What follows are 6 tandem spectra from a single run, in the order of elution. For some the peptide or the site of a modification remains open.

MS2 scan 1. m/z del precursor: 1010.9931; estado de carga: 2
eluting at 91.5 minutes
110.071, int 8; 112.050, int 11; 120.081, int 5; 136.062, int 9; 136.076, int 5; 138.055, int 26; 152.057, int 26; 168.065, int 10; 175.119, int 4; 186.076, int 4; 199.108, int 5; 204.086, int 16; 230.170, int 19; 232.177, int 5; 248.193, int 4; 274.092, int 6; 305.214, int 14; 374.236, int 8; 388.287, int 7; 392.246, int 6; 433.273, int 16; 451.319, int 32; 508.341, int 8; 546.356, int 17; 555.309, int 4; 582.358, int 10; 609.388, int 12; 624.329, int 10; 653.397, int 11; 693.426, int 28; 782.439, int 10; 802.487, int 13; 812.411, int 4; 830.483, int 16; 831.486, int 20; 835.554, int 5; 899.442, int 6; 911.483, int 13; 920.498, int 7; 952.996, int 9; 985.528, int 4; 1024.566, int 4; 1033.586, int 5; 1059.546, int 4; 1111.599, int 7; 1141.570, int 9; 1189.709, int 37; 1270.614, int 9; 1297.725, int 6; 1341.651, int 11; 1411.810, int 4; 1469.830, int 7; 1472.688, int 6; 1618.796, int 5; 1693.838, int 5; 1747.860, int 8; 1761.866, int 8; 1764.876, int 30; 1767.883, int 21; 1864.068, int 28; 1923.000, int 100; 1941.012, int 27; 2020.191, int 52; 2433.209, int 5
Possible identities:
1) (tmtpro)-SYS(ph)STSIEEAMK(tmtpro), probability 75%
2) (tmtpro)-SYSS(ph)TSIEEAMK(tmtpro), probability 15%
3) (tmtpro)-SYSST(ph)SIEEAMK(tmtpro), probability 5%
Annotation, taking the likeliest candidate:
110.071, int 8 "?"; 112.050, int 11 "?"; 120.081, int 5 "?"; 136.062, int 9 "?"; 136.076, int 5 "immonium Y"; 138.055, int 26 "?"; 152.057, int 26 "?"; 168.065, int 10 "?"; 175.119, int 4 "?"; 186.076, int 4 "?"; 199.108, int 5 "?"; 204.086, int 16 "?"; 230.170, int 19 "?"; 232.177, int 5 "?"; 248.193, int 4 "?"; 274.092, int 6 "?"; 305.214, int 14 "cleaved tag"; 374.236, int 8 "?"; 388.287, int 7 "?"; 392.246, int 6 "b1"; 433.273, int 16 "?"; 451.319, int 32 "y1"; 508.341, int 8 "?"; 546.356, int 17 "?"; 555.309, int 4 "b2"; 582.358, int 10 "y2"; 609.388, int 12 "?"; 624.329, int 10 "b3-H3PO4"; 653.397, int 11 "y3"; 693.426, int 28 "?"; 782.439, int 10 "y4"; 802.487, int 13 "?"; 812.411, int 4 "b5-H3PO4"; 830.483, int 16 "?"; 831.486, int 20 "?"; 835.554, int 5 "?"; 899.442, int 6 "b6-H3PO4"; 911.483, int 13 "y5"; 920.498, int 7 "?"; 952.996, int 9 "?"; 985.528, int 4 "?"; 1024.566, int 4 "y6"; 1033.586, int 5 "?"; 1059.546, int 4 "?"; 1111.599, int 7 "y7"; 1141.570, int 9 "b8-H3PO4"; 1189.709, int 37 "?"; 1270.614, int 9 "b9-H3PO4"; 1297.725, int 6 "?"; 1341.651, int 11 "b10-H3PO4"; 1411.810, int 4 "?"; 1469.830, int 7 "?"; 1472.688, int 6 "b11-H3PO4"; 1618.796, int 5 "?"; 1693.838, int 5 "?"; 1747.860, int 8 "?"; 1761.866, int 8 "?"; 1764.876, int 30 "?"; 1767.883, int 21 "?"; 1864.068, int 28 "?"; 1923.000, int 100 "?"; 1941.012, int 27 "?"; 2020.191, int 52 "?"; 2433.209, int 5 "?"

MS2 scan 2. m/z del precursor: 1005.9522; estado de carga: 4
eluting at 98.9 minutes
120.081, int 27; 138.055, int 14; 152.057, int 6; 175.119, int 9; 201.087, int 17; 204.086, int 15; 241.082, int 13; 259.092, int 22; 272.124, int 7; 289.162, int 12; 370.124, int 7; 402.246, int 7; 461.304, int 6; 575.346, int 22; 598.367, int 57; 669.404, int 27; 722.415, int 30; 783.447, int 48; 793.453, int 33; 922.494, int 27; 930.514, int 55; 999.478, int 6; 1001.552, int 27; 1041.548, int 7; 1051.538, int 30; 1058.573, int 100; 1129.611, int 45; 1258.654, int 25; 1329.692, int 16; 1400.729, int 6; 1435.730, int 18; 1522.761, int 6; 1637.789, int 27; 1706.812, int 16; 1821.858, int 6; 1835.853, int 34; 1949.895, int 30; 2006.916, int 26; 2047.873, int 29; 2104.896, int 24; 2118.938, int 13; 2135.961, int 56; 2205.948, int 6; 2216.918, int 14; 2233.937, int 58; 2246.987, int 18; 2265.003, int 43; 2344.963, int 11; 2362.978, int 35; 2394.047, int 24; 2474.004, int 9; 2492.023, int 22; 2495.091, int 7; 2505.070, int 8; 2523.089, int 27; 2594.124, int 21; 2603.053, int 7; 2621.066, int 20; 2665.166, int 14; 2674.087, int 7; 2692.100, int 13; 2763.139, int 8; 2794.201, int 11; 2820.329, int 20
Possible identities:
1) (tmtpro)-GVNFAEEPMRSDS(ph)ENGEEEEAAEAGAFNAPVINR, probability 98%
Modified residues: a TMTpro tag on the N-terminus and phosphorylation on S13
Molecular formula: C159[13C]7H256N45[15N]2O65PS
Share of listed intensity explained: 92%
Order not fixed by the main ion series: G1-V2, P8-R10, S13-N15, P30-V31
Annotation:
120.081, int 27 "immonium F"; 138.055, int 14 "?"; 152.057, int 6 "?"; 175.119, int 9 "y1"; 201.087, int 17 "internal AE"; 204.086, int 15 "?"; 241.082, int 13 "internal EE-H2O"; 259.092, int 22 "internal EE"; 272.124, int 7 "internal EAA"; 289.162, int 12 "y2"; 370.124, int 7 "?"; 402.246, int 7 "y3"; 461.304, int 6 "b2"; 575.346, int 22 "b3"; 598.367, int 57 "y5"; 669.404, int 27 "y6"; 722.415, int 30 "b4"; 783.447, int 48 "y7"; 793.453, int 33 "b5"; 922.494, int 27 "b6"; 930.514, int 55 "y8"; 999.478, int 6 "?"; 1001.552, int 27 "y9"; 1041.548, int 7 "y10-NH3"; 1051.538, int 30 "b7"; 1058.573, int 100 "y10"; 1129.611, int 45 "y11"; 1258.654, int 25 "y12"; 1329.692, int 16 "y13"; 1400.729, int 6 "y14"; 1435.730, int 18 "b10"; 1522.761, int 6 "b11"; 1637.789, int 27 "b12"; 1706.812, int 16 "b13-H3PO4"; 1821.858, int 6 "?"; 1835.853, int 34 "b14-H3PO4"; 1949.895, int 30 "b15-H3PO4"; 2006.916, int 26 "b16-H3PO4"; 2047.873, int 29 "b15"; 2104.896, int 24 "b16"; 2118.938, int 13 "?"; 2135.961, int 56 "b17-H3PO4"; 2205.948, int 6 "a17"; 2216.918, int 14 "b17-NH3"; 2233.937, int 58 "b17"; 2246.987, int 18 "?"; 2265.003, int 43 "b18-H3PO4"; 2344.963, int 11 "b18-H2O"; 2362.978, int 35 "b18"; 2394.047, int 24 "b19-H3PO4"; 2474.004, int 9 "b19-H2O"; 2492.023, int 22 "b19"; 2495.091, int 7 "?"; 2505.070, int 8 "?"; 2523.089, int 27 "b20-H3PO4"; 2594.124, int 21 "b21-H3PO4"; 2603.053, int 7 "b20-H2O"; 2621.066, int 20 "b20"; 2665.166, int 14 "b22-H3PO4"; 2674.087, int 7 "b21-H2O"; 2692.100, int 13 "b21"; 2763.139, int 8 "b22"; 2794.201, int 11 "b23-H3PO4"; 2820.329, int 20 "?"

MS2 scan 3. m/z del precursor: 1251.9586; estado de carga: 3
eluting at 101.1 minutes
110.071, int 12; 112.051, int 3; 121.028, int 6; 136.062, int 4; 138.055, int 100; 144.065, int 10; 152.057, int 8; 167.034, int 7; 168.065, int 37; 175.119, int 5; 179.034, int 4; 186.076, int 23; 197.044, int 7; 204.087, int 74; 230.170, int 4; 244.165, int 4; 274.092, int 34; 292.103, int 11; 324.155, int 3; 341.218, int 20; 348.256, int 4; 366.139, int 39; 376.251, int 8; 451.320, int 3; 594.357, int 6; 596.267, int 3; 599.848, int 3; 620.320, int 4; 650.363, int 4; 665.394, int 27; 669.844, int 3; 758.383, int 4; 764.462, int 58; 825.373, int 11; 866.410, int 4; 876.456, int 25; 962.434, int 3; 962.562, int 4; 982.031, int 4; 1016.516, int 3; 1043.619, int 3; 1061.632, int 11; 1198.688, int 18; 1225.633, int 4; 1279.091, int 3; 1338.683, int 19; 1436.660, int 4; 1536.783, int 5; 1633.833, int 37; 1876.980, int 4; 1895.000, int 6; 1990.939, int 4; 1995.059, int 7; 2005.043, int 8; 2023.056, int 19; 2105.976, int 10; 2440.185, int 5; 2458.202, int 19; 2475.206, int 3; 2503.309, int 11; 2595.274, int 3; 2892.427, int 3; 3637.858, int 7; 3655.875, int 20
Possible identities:
1) (tmtpro)-AFAAVPTVHPPENSATQPPTPGPAAS(ph)PEQLSFR, probability 90%
Modified residues: a TMTpro tag on the N-terminus and phosphorylation on S26
Molecular formula: C159[13C]7H255N42[15N]2O53P
Share of listed intensity explained: 41%
Order not fixed by the main ion series: F2-A3, P6-T7, P10-T16, P18-T20, P21-S26, P27-E28, Q29-F32
Annotation:
110.071, int 12 "immonium H"; 112.051, int 3 "?"; 121.028, int 6 "?"; 136.062, int 4 "?"; 138.055, int 100 "?"; 144.065, int 10 "?"; 152.057, int 8 "?"; 167.034, int 7 "?"; 168.065, int 37 "?"; 175.119, int 5 "y1"; 179.034, int 4 "?"; 186.076, int 23 "?"; 197.044, int 7 "?"; 204.087, int 74 "?"; 230.170, int 4 "?"; 244.165, int 4 "?"; 274.092, int 34 "?"; 292.103, int 11 "?"; 324.155, int 3 "internal PPE"; 341.218, int 20 "?"; 348.256, int 4 "a1"; 366.139, int 39 "?"; 376.251, int 8 "b1"; 451.320, int 3 "?"; 594.357, int 6 "b3"; 596.267, int 3 "internal PPENSA"; 599.848, int 3 "b9 2+"; 620.320, int 4 "?"; 650.363, int 4 "y5"; 665.394, int 27 "b4"; 669.844, int 3 "y13-H3PO4 2+"; 758.383, int 4 "?"; 764.462, int 58 "b5"; 825.373, int 11 "?"; 866.410, int 4 "y16 2+"; 876.456, int 25 "y7"; 962.434, int 3 "?"; 962.562, int 4 "b7"; 982.031, int 4 "?"; 1016.516, int 3 "y9-H3PO4"; 1043.619, int 3 "b8-H2O"; 1061.632, int 11 "b8"; 1198.688, int 18 "b9"; 1225.633, int 4 "?"; 1279.091, int 3 "?"; 1338.683, int 19 "y13-H3PO4"; 1436.660, int 4 "y13"; 1536.783, int 5 "y15-H3PO4"; 1633.833, int 37 "y16-H3PO4"; 1876.980, int 4 "b16-H2O"; 1895.000, int 6 "b16"; 1990.939, int 4 "?"; 1995.059, int 7 "a17"; 2005.043, int 8 "b17-H2O"; 2023.056, int 19 "b17"; 2105.976, int 10 "?"; 2440.185, int 5 "?"; 2458.202, int 19 "y24-H3PO4"; 2475.206, int 3 "?"; 2503.309, int 11 "?"; 2595.274, int 3 "y25-H3PO4"; 2892.427, int 3 "y28-H3PO4"; 3637.858, int 7 "?"; 3655.875, int 20 "?"

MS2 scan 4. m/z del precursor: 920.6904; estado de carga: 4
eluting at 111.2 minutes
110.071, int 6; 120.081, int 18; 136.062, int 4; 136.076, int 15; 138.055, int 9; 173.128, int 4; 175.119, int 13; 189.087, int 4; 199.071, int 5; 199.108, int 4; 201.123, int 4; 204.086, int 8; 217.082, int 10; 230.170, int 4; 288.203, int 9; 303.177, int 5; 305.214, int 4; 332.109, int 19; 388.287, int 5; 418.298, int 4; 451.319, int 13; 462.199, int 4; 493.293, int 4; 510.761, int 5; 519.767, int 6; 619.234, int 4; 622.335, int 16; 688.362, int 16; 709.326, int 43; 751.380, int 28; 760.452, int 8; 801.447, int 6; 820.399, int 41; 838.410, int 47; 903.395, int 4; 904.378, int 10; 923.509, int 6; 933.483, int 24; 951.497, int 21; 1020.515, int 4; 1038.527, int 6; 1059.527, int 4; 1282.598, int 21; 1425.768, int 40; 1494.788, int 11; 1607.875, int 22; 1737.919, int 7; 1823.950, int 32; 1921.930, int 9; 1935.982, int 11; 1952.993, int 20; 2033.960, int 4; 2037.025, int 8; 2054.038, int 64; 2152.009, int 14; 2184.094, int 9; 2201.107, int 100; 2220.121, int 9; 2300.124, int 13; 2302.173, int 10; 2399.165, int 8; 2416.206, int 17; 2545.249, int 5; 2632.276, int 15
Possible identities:
1) (tmtpro)-STEESLSEDVFTESELS(ph)PIREELPSSELR, probability 98%
Modified residues: a TMTpro tag on the N-terminus and phosphorylation on S17
Molecular formula: C147[13C]7H249N36[15N]2O63P
Share of listed intensity explained: 69%
Order not fixed by the main ion series: S1-T2, E8-D9, V10-F11, T12-E13, S14-S17, P18-R20, P24-E27
Annotation:
110.071, int 6 "?"; 120.081, int 18 "immonium F"; 136.062, int 4 "?"; 136.076, int 15 "?"; 138.055, int 9 "?"; 173.128, int 4 "internal SL-CO"; 175.119, int 13 "y1"; 189.087, int 4 "internal ES-CO"; 199.071, int 5 "internal ES-H2O"; 199.108, int 4 "?"; 201.123, int 4 "internal SL"; 204.086, int 8 "?"; 217.082, int 10 "internal ES"; 230.170, int 4 "?"; 288.203, int 9 "y2"; 303.177, int 5 "?"; 305.214, int 4 "cleaved tag"; 332.109, int 19 "internal SED"; 388.287, int 5 "?"; 418.298, int 4 "?"; 451.319, int 13 "?"; 462.199, int 4 "?"; 493.293, int 4 "b2"; 510.761, int 5 "?"; 519.767, int 6 "?"; 619.234, int 4 "?"; 622.335, int 16 "b3"; 688.362, int 16 "y6"; 709.326, int 43 "?"; 751.380, int 28 "b4"; 760.452, int 8 "?"; 801.447, int 6 "y7"; 820.399, int 41 "b5-H2O"; 838.410, int 47 "b5"; 903.395, int 4 "?"; 904.378, int 10 "?"; 923.509, int 6 "?"; 933.483, int 24 "b6-H2O"; 951.497, int 21 "b6"; 1020.515, int 4 "b7-H2O"; 1038.527, int 6 "b7"; 1059.527, int 4 "y9"; 1282.598, int 21 "b9"; 1425.768, int 40 "y12"; 1494.788, int 11 "y13-H3PO4"; 1607.875, int 22 "y14-H3PO4"; 1737.919, int 7 "?"; 1823.950, int 32 "y16-H3PO4"; 1921.930, int 9 "y16"; 1935.982, int 11 "?"; 1952.993, int 20 "y17-H3PO4"; 2033.960, int 4 "?"; 2037.025, int 8 "?"; 2054.038, int 64 "y18-H3PO4"; 2152.009, int 14 "y18"; 2184.094, int 9 "?"; 2201.107, int 100 "y19-H3PO4"; 2220.121, int 9 "?"; 2300.124, int 13 "?"; 2302.173, int 10 "?"; 2399.165, int 8 "?"; 2416.206, int 17 "?"; 2545.249, int 5 "?"; 2632.276, int 15 "?"

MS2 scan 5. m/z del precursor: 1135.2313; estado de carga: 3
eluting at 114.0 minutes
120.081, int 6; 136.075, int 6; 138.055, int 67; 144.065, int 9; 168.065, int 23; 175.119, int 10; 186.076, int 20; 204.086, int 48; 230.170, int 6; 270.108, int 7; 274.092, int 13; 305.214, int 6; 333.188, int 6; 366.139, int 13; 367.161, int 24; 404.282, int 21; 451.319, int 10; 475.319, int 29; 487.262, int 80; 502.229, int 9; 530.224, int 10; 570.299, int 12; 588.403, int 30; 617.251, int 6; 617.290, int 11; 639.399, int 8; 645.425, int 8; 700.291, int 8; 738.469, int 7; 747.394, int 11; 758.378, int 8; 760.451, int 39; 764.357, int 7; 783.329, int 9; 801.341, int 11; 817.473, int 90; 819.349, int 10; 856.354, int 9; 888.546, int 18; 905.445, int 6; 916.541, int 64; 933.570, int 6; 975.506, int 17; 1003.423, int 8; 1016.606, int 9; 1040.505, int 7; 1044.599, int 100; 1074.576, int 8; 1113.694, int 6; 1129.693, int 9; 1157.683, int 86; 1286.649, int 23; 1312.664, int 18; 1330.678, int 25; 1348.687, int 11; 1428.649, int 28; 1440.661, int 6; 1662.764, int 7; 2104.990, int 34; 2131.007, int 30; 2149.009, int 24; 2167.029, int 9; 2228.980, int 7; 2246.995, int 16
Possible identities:
1) (tmtpro)-VALGDGVQLPPGDYSTTPGGTLFSTT(ph)PGGTR, probability 95%
Modified residues: a TMTpro tag on the N-terminus and phosphorylation on T26
Molecular formula: C140[13C]7H233N36[15N]2O52P
Share of listed intensity explained: 62%
Order not fixed by the main ion series: P10-T17, P18-L22, S24-T26, P27-G28, G29-T30
Annotation:
120.081, int 6 "immonium F"; 136.075, int 6 "immonium Y"; 138.055, int 67 "?"; 144.065, int 9 "?"; 168.065, int 23 "?"; 175.119, int 10 "y1"; 186.076, int 20 "?"; 204.086, int 48 "?"; 230.170, int 6 "?"; 270.108, int 7 "internal PGD"; 274.092, int 13 "?"; 305.214, int 6 "cleaved tag"; 333.188, int 6 "y3"; 366.139, int 13 "?"; 367.161, int 24 "internal PPGD"; 404.282, int 21 "b1"; 451.319, int 10 "?"; 475.319, int 29 "b2"; 487.262, int 80 "y5"; 502.229, int 9 "?"; 530.224, int 10 "internal PPGDY"; 570.299, int 12 "y6-H3PO4"; 588.403, int 30 "b3"; 617.251, int 6 "?"; 617.290, int 11 "?"; 639.399, int 8 "?"; 645.425, int 8 "b4"; 700.291, int 8 "?"; 738.469, int 7 "?"; 747.394, int 11 "?"; 758.378, int 8 "y8-H3PO4"; 760.451, int 39 "b5"; 764.357, int 7 "?"; 783.329, int 9 "?"; 801.341, int 11 "?"; 817.473, int 90 "b6"; 819.349, int 10 "?"; 856.354, int 9 "y8"; 888.546, int 18 "a7"; 905.445, int 6 "y9-H3PO4"; 916.541, int 64 "b7"; 933.570, int 6 "?"; 975.506, int 17 "?"; 1003.423, int 8 "y9"; 1016.606, int 9 "a8"; 1040.505, int 7 "?"; 1044.599, int 100 "b8"; 1074.576, int 8 "?"; 1113.694, int 6 "?"; 1129.693, int 9 "a9"; 1157.683, int 86 "b9"; 1286.649, int 23 "?"; 1312.664, int 18 "?"; 1330.678, int 25 "y14-H3PO4"; 1348.687, int 11 "?"; 1428.649, int 28 "y14"; 1440.661, int 6 "?"; 1662.764, int 7 "?"; 2104.990, int 34 "?"; 2131.007, int 30 "?"; 2149.009, int 24 "y22-H3PO4"; 2167.029, int 9 "?"; 2228.980, int 7 "y22-H2O"; 2246.995, int 16 "y22"

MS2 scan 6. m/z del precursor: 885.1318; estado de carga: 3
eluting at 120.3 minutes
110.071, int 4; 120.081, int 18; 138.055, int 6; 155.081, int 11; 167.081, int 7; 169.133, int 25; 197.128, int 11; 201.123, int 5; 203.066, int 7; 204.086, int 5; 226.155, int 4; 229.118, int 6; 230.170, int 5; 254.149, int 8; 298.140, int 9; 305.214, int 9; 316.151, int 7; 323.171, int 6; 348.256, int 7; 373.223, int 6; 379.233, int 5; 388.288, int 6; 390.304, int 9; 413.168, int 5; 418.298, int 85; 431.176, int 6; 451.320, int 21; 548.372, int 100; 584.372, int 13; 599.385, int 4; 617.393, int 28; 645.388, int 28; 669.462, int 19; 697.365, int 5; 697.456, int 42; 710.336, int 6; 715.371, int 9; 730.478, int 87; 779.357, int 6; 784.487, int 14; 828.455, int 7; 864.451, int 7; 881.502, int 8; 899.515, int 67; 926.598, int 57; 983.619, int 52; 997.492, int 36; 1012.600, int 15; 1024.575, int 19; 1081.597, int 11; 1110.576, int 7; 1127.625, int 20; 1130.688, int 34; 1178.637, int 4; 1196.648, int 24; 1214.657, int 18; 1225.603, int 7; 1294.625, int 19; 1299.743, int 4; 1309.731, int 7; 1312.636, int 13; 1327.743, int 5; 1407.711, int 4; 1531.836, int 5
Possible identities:
1) (tmtpro)-LPS(ph)ISDLDSIFGPVLS(ph)PK(tmtpro), probability 95%
Modified residues: a TMTpro tag on the N-terminus, phosphorylation on S3, phosphorylation on S16 and a TMTpro tag on K18
Molecular formula: C103[13C]14H193N21[15N]4O39P2
Share of listed intensity explained: 84%
Order not fixed by the main ion series: P2-D6, I10-F11, P13-V14
Annotation:
110.071, int 4 "?"; 120.081, int 18 "immonium F"; 138.055, int 6 "?"; 155.081, int 11 "internal GP"; 167.081, int 7 "?"; 169.133, int 25 "internal PV-CO"; 197.128, int 11 "internal PV"; 201.123, int 5 "internal IS"; 203.066, int 7 "internal SD"; 204.086, int 5 "?"; 226.155, int 4 "?"; 229.118, int 6 "internal DL"; 230.170, int 5 "?"; 254.149, int 8 "internal GPV"; 298.140, int 9 "internal ISD-H2O"; 305.214, int 9 "cleaved tag"; 316.151, int 7 "internal ISD"; 323.171, int 6 "?"; 348.256, int 7 "?"; 373.223, int 6 "?"; 379.233, int 5 "?"; 388.288, int 6 "?"; 390.304, int 9 "a1"; 413.168, int 5 "?"; 418.298, int 85 "b1"; 431.176, int 6 "internal SDLD"; 451.320, int 21 "y1"; 548.372, int 100 "y2"; 584.372, int 13 "b3-H3PO4"; 599.385, int 4 "?"; 617.393, int 28 "y3-H3PO4"; 645.388, int 28 "?"; 669.462, int 19 "?"; 697.365, int 5 "y3-H2O"; 697.456, int 42 "b4-H3PO4"; 710.336, int 6 "?"; 715.371, int 9 "y3"; 730.478, int 87 "y4-H3PO4"; 779.357, int 6 "?"; 784.487, int 14 "b5-H3PO4"; 828.455, int 7 "y4"; 864.451, int 7 "b5-H2O"; 881.502, int 8 "?"; 899.515, int 67 "b6-H3PO4"; 926.598, int 57 "y6-H3PO4"; 983.619, int 52 "y7-H3PO4"; 997.492, int 36 "b6"; 1012.600, int 15 "b7-H3PO4"; 1024.575, int 19 "y6"; 1081.597, int 11 "y7"; 1110.576, int 7 "b7"; 1127.625, int 20 "b8-H3PO4"; 1130.688, int 34 "y8-H3PO4"; 1178.637, int 4 "?"; 1196.648, int 24 "?"; 1214.657, int 18 "b9-H3PO4"; 1225.603, int 7 "b8"; 1294.625, int 19 "b9-H2O"; 1299.743, int 4 "?"; 1309.731, int 7 "?"; 1312.636, int 13 "b9"; 1327.743, int 5 "b10-H3PO4"; 1407.711, int 4 "b10-H2O"; 1531.836, int 5 "b12-H3PO4"

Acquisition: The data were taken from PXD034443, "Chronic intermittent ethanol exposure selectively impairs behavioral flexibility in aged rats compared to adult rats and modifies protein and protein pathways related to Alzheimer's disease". Organism: Rattus norvegicus. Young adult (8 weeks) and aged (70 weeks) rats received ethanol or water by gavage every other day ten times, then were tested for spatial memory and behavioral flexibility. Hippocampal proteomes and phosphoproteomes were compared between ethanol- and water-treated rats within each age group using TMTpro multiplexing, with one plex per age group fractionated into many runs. Sample details: material: hippocampus; time: young adult (8 weeks old at start); extract: phosphopeptide enrichment; tmt mix: ethanol gavage and water gavage rats; fraction: 10. The enzyme used for digestion was trypsin. The measurements were made on Q Exactive HF.